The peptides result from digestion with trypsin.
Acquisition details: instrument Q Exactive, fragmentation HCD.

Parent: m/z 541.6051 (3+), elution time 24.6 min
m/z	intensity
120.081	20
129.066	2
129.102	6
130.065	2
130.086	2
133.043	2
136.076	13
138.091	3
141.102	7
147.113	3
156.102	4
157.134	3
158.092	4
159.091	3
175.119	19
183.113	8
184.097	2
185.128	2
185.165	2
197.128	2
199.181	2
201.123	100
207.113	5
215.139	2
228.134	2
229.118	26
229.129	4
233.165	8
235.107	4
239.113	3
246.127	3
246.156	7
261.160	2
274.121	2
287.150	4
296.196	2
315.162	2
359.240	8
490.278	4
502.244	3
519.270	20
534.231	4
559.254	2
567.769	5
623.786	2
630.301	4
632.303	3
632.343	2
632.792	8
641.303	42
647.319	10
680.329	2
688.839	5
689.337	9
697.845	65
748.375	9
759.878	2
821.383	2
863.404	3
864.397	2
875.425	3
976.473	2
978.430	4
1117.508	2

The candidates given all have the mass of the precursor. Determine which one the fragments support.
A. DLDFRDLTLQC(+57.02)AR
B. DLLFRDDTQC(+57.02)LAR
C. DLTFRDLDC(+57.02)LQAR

Which one? B, DLLFRDDTQC(+57.02)LAR. Matched b and y fragment ions: 9 for A, 13 for B and 9 for C.

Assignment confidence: 99%
Matched peaks: 120.081 -> immonium F; 133.043 -> immonium C(cam); 157.134 -> int LA-CO; 158.092 -> y1-NH3; 175.119 -> y1; 185.128 -> int LA; 201.123 -> a2; 229.118 -> b2; 229.129 -> y2-NH3; 233.165 -> int LF-CO; 246.127 -> int C(+57.02)L-CO; 246.156 -> y2; 261.160 -> int LF; 274.121 -> int C(+57.02)L; 359.240 -> y3; 502.244 -> y4-NH3; 519.270 -> y4; 534.231 -> int FRDD; 559.254 -> y9-NH3++; 567.769 -> y9++; 630.301 -> y5-NH3; 632.303 -> y10-H2O++; 641.303 -> y10++; 688.839 -> y11-H2O++; 697.845 -> y11++; 748.375 -> y6; 863.404 -> y7; 875.425 -> b7; 976.473 -> b8; 978.430 -> y8; 1117.508 -> y9-NH3